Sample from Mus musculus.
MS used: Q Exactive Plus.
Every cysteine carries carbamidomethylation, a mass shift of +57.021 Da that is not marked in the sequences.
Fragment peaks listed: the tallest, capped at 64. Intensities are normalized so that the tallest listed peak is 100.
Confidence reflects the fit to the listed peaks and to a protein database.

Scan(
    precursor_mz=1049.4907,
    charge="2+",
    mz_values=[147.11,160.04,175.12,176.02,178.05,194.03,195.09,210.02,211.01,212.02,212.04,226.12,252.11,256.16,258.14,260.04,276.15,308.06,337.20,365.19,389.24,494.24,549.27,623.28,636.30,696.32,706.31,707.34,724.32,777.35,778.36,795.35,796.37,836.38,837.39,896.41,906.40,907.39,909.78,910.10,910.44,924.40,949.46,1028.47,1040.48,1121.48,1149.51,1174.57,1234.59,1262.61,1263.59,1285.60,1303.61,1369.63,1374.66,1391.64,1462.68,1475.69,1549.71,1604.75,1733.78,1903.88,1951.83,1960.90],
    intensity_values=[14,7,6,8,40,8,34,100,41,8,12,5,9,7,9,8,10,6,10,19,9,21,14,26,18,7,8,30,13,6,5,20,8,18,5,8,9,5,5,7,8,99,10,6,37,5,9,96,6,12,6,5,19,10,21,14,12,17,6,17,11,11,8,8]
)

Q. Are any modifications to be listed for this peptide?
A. Nope.

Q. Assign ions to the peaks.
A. 147.11 -> y(1)+; 195.09 -> b(2)+; 226.12 -> PQ internal; 252.11 -> b(3)+; 258.14 -> y(2)-H2O+; 276.15 -> y(2)+; 337.20 -> a(4)+; 365.19 -> b(4)+; 389.24 -> y(3)+; 494.24 -> b(5)+; 549.27 -> y(4)+; 623.28 -> b(6)+; 636.30 -> y(5)+; 696.32 -> b(13)++; 706.31 -> b(7)-H2O+; 707.34 -> y(6)+; 724.32 -> b(7)+; 777.35 -> b(8)-H2O+; 778.36 -> b(8)-H2O+ isotope; 795.35 -> b(8)+; 796.37 -> b(8)+ isotope; 836.38 -> y(7)+; 837.39 -> y(7)+ isotope; 896.41 -> a(9)+; 906.40 -> b(9)-H2O+; 924.40 -> b(9)+; 949.46 -> y(8)+; 1040.48 -> precursor-H2O++; 1149.51 -> b(11)+; 1174.57 -> y(10)+; 1234.59 -> a(12)+; 1262.61 -> b(12)+; 1285.60 -> y(11)-H2O+; 1303.61 -> y(11)+; 1374.66 -> y(12)+; 1391.64 -> b(13)+; 1462.68 -> b(14)+; 1475.69 -> y(13)+; 1549.71 -> b(15)+; 1604.75 -> y(14)+; 1733.78 -> y(15)+; 1903.88 -> y(17)+; 1951.83 -> b(18)+; 1960.90 -> y(18)+

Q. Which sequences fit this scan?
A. HGGLEETAEPQLEASCLEK
Estimated confidence: 0.99

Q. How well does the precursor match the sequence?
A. Calculation gives m/z 1049.4915, hence an error of -0.8 ppm.

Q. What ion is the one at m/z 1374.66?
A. The m/z 1374.66 peak is y(12)+, meaning the last 12 residues (AEPQLEASCLEK), charge 1+.

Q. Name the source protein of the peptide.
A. Nucleolar pre-ribosomal-associated protein 1 (Urb1, Q571H0), residues 2035 to 2053.